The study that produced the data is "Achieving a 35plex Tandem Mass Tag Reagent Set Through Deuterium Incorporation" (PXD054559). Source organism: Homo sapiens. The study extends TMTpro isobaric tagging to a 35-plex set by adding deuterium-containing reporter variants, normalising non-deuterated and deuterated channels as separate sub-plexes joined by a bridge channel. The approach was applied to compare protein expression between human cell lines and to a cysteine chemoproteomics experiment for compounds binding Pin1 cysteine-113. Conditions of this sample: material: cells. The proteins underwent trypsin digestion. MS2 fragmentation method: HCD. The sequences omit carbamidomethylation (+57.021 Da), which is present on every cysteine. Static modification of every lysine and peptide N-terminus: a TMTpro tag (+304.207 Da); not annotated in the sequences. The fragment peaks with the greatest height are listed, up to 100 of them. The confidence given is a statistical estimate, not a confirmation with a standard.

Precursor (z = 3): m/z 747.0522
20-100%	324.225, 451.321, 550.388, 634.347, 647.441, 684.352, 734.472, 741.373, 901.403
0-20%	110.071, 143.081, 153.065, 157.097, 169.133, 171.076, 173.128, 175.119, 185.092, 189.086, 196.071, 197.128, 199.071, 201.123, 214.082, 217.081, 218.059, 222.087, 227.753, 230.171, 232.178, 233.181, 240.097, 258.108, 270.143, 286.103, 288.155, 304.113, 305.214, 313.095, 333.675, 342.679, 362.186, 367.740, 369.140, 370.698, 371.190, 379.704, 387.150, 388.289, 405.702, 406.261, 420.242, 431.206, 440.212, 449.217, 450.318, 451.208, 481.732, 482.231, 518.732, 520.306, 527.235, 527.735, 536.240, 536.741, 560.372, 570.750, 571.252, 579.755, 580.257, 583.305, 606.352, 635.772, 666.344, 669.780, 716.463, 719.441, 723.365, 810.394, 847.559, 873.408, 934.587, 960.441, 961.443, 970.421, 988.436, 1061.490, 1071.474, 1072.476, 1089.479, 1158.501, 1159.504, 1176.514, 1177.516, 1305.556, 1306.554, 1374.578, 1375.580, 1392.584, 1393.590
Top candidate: DYTGCSTSESLSPVK
Confidence: secure
Modifications: only the fixed ones
Formula: C83[13C]14H157N19[15N]4O34S
Calculated monoisotopic mass: 2238.1335 Da
Bonds covered: 14 of 14
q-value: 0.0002
Taxon: Homo sapiens
Precursor neutral mass: 2238.135 Da
Fragment annotation:
int SP-28	157.097
int PV-28	169.133
int ST-18	171.076
int SL-28	173.128
int SP	185.092
int ST	189.086
int PV	197.128
int SE-18	199.071
int SL	201.123
int SE	217.081
int GC	218.059
int SLS-18	270.143
int SES-18	286.103
int SLS	288.155
int SES	304.113
tag ion	305.214
y3^2+	324.225
y4^2+	367.740
b1	420.242
y1	451.321
y2	550.388
b2	583.305
y3	647.441
b3-18	666.344
b3	684.352
y4-18	716.463
b4-18	723.365
y4	734.472
b4	741.373
y5	847.559
a5	873.408
b5	901.403
y6	934.587
a6	960.441
a6 isotope	961.443
b6-18	970.421
b6	988.436
a7	1061.490
b7-18	1071.474
b7-18 isotope	1072.476
b7	1089.479
b8-18	1158.501
b8-18 isotope	1159.504
b8	1176.514
b8 isotope	1177.516
b9	1305.556
b9 isotope	1306.554
b10-18	1374.578
b10-18 isotope	1375.580
b10	1392.584